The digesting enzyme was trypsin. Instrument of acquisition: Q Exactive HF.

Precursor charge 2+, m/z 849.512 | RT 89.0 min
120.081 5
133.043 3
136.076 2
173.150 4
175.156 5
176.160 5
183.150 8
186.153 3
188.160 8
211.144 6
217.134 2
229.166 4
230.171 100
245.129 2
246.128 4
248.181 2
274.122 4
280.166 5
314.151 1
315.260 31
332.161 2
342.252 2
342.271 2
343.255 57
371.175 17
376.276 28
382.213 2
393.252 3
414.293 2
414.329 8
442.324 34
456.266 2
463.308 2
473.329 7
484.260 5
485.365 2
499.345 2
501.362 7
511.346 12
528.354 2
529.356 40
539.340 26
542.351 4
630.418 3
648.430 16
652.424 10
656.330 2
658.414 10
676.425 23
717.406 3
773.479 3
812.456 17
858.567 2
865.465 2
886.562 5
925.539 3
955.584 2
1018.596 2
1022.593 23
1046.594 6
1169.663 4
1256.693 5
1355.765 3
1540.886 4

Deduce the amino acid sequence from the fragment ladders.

Precursor neutral mass is 1697.009 Da (m/z 849.512, charge state 2+).

In the y series, reading runs from the C-terminus and begins at water plus a proton (19.018):
y1 376.276: +357.258 = K(+229.16)
y2 539.340: +163.064 = Y
y3 652.424: +113.084 = L/I
y4 812.456: +160.032 = C(+57.02)
y5 925.539: +113.083 = L/I
y6 1022.593: +97.054 = P
y7 1169.663: +147.070 = F
y8 1256.693: +87.030 = S
y9 1355.765: +99.072 = V
From the end of the y ladder to the whole peptide (MH+): 342.25 = L/I with the terminal +229.16

Series: b; read from: N-terminus; start: a proton (1.007):
b1 343.255: +342.248 = L/I with the terminal +229.16
b2 442.324: +99.069 = V
b3 529.356: +87.032 = S
b4 676.425: +147.069 = F
b5 773.479: +97.054 = P
b6 886.562: +113.083 = L/I
b7 1046.594: +160.032 = C(+57.02)
From the last b ion up to MH+ less water: 633.41 = residues left unassigned

The peptide matched here is [TMT6plex]-LVSFPIC[Carbamidomethyl]IYK[TMT6plex]; its mass is calculated as 1696.999 Da. Note that the steps do not separate L from I.

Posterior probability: 0.99
Matched peaks: 120.081 -> Imm-F, 133.043 -> Imm-C(cam), 136.076 -> Imm-Y, 183.150 -> int PI-28, 211.144 -> int PI, 217.134 -> int FP-28, 230.171 -> whole tag, 245.129 -> int FP, 246.128 -> int IC[Carbamidomethyl]-28, 274.122 -> int IC[Carbamidomethyl], 314.151 -> int SFP-18, 315.260 -> a1, 332.161 -> int SFP, 343.255 -> b1, 371.175 -> int PIC[Carbamidomethyl], 376.276 -> y1, 414.329 -> a2, 442.324 -> b2, 484.260 -> int PIC[Carbamidomethyl]I, 501.362 -> a3, 511.346 -> b3-18, 529.356 -> b3, 539.340 -> y2, 648.430 -> a4, 652.424 -> y3, 658.414 -> b4-18, 676.425 -> b4, 773.479 -> b5, 812.456 -> y4, 858.567 -> a6, 886.562 -> b6, 925.539 -> y5, 1018.596 -> a7, 1022.593 -> y6, 1046.594 -> b7, 1169.663 -> y7, 1256.693 -> y8, 1355.765 -> y9